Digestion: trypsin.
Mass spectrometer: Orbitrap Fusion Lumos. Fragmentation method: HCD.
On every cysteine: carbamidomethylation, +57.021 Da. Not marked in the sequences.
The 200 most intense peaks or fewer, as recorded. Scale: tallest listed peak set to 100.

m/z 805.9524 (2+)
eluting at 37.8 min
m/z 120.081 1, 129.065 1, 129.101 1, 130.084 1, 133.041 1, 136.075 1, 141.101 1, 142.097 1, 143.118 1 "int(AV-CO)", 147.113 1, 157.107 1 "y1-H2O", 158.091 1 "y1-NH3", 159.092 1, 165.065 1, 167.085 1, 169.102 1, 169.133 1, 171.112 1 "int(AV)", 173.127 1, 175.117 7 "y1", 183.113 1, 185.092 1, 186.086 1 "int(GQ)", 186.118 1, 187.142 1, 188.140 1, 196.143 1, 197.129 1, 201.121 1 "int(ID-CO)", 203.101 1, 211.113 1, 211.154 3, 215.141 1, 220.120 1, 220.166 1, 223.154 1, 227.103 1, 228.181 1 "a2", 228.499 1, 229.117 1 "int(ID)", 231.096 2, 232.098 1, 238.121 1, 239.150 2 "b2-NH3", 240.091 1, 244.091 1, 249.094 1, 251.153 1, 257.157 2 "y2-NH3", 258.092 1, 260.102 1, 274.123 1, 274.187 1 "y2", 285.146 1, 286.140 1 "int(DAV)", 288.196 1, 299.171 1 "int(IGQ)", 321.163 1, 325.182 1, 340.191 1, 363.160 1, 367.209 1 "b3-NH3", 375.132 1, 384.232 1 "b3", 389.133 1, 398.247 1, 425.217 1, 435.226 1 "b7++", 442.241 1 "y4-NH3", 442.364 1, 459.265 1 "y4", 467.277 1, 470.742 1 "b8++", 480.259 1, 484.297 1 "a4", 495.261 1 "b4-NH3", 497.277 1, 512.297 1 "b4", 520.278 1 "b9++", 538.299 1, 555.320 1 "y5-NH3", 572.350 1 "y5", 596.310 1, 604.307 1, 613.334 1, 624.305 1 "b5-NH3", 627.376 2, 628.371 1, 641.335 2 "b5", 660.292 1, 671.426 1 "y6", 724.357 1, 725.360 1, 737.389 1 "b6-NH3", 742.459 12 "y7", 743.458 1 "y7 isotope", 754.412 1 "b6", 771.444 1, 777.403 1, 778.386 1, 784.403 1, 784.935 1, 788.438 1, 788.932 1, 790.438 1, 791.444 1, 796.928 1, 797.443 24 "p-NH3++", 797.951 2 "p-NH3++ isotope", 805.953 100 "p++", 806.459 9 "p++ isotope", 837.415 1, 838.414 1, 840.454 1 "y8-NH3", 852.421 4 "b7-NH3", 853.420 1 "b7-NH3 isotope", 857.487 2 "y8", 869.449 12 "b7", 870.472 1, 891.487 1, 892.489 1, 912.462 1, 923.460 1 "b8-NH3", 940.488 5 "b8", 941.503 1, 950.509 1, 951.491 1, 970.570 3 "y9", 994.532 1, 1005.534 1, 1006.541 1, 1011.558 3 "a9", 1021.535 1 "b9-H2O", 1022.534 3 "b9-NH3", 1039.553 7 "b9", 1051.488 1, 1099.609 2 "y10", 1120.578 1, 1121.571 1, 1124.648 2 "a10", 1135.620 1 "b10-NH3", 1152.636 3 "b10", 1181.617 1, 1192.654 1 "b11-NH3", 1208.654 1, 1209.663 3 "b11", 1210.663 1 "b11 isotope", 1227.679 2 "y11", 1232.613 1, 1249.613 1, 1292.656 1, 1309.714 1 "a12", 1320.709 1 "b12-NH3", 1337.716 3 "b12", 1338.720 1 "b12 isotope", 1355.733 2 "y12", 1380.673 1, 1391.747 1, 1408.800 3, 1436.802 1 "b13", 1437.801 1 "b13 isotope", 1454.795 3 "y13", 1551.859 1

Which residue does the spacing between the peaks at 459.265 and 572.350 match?
The spacing comes out at 113.085. That corresponds to leucine or isoleucine (L/I), residue mass 113.084.

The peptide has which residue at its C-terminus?
Residue: arginine (R).

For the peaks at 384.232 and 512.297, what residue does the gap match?
Spacing 128.065 -> glutamine (Q), residue mass 128.059.

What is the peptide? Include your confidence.
1) RVQQEIDAVIGQVR [confident, 99%]

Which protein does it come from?
Cytochrome P450 2D10 (Cyp2d10, P24456), residues 333 to 346; the same sequence is also encoded elsewhere (other genes: 1).

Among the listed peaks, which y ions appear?
y1, y2, y4, y5, y6, y7, y8, y9, y10, y11, y12 and y13.

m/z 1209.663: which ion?
Ion: b11. m/z: 1209.663. Corresponds to the first 11 residues (RVQQEIDAVIG), charge 1+.